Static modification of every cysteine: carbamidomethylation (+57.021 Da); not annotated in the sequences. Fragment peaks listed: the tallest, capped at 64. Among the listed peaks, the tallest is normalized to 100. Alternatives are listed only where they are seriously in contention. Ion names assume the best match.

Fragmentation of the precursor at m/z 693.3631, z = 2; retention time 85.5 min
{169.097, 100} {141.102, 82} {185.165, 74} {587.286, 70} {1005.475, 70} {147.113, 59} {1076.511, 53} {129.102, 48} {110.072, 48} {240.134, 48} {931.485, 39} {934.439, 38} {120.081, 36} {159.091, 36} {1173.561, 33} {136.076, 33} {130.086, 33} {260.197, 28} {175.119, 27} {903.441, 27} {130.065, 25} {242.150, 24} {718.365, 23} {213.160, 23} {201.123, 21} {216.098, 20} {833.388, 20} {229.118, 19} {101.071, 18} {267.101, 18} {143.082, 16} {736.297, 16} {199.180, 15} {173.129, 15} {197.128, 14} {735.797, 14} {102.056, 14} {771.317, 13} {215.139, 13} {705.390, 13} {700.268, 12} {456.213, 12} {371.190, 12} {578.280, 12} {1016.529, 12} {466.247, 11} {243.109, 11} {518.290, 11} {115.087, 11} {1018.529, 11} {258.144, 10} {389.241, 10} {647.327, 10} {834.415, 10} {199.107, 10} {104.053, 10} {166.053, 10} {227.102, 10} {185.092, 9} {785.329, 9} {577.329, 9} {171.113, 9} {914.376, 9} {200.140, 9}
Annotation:
ion	m/z
y1 +K	147.113
y2 +L	260.197
y3 +E	389.241
y5 +EE	647.327
y6 +A	718.365
y7 +D	833.388
y8 +T	934.439
y9 +A	1005.475
y10 +A	1076.511
y11 +P	1173.561
y11^2	587.286
b2 +LV	213.160
y1-H2O	129.102
y1-NH3	130.086
y11-H2O^2	578.280
a2	185.165
int. PAA	240.134
int. PAATD	456.213
imm(E)	102.056
What it could be: {"LVPAATDAEEELK": "confident"}
Modifications: none; Mass error: +2.2 ppm; Bond coverage: 10 of 12

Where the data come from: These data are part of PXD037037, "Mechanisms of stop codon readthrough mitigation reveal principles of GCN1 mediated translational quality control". Species in the dataset: Caenorhabditis elegans and Homo sapiens. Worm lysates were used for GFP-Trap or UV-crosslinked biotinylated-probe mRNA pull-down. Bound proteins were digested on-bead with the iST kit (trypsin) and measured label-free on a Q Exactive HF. Protease: trypsin. Note that the data were acquired on Q Exactive HF with HCD fragmentation.